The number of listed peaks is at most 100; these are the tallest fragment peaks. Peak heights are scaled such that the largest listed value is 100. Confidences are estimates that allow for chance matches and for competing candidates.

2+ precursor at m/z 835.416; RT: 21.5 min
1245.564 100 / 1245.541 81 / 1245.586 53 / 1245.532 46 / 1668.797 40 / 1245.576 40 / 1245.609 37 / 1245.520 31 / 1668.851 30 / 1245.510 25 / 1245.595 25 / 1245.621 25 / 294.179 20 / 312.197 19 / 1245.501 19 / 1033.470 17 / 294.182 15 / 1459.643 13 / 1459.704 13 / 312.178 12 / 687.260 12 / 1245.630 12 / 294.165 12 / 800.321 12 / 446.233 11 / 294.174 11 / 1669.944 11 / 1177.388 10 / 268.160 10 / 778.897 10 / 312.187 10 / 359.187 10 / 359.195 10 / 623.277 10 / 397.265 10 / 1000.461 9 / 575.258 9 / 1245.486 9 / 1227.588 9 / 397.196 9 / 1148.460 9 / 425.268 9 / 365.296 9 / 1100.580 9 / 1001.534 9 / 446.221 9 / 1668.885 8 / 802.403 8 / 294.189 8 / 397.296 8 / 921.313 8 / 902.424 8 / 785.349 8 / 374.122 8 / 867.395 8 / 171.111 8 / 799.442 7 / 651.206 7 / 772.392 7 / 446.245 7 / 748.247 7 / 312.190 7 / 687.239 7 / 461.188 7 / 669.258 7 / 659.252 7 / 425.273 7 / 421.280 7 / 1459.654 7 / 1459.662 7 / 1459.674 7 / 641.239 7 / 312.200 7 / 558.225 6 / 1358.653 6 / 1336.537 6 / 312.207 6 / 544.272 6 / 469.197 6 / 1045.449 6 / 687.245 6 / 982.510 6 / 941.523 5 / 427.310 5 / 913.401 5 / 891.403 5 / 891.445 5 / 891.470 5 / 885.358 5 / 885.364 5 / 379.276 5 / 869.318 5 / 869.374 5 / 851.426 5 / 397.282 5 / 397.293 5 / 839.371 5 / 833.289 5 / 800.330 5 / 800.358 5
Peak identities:
* 294.182 = b3-H2O
* 312.190 = b3
* 359.195 = y3
* 397.282 = a4
* 425.273 = b4
* 446.221 = y4
* 623.277 = y11²⁺
* 785.349 = y7-H2O
* 1033.470 = y9
* 1148.460 = y10
* 1245.541 = y11
* 1358.653 = y12
* 1459.674 = y13
Candidate sequences: {"LPTIPDTEDEISPDK": "very high, 99%"}
Modifications: none
Formula: C72H116N16O29
Monoisotopic mass: 1668.8094 Da
Bonds covered: 7 of 14
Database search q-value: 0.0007
Protein: Protein cereblon (CRBN, Q96SW2)

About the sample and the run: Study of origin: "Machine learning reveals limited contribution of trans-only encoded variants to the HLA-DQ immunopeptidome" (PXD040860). Material from Homo sapiens was analysed. The sample: run type: fraction series; strain: IHW09031; material: HLA-homozygous B lymphoblastoid cells; medium: RPMI with 15% fetal bovine serum and sodium pyruvate; extract: HLA-DQ-bound peptides (SPVL3 antibody affinity eluate); fraction: RP-HPLC fraction 20. No digest: the peptides were measured without adding a protease. The spectra were recorded on TripleTOF 5600.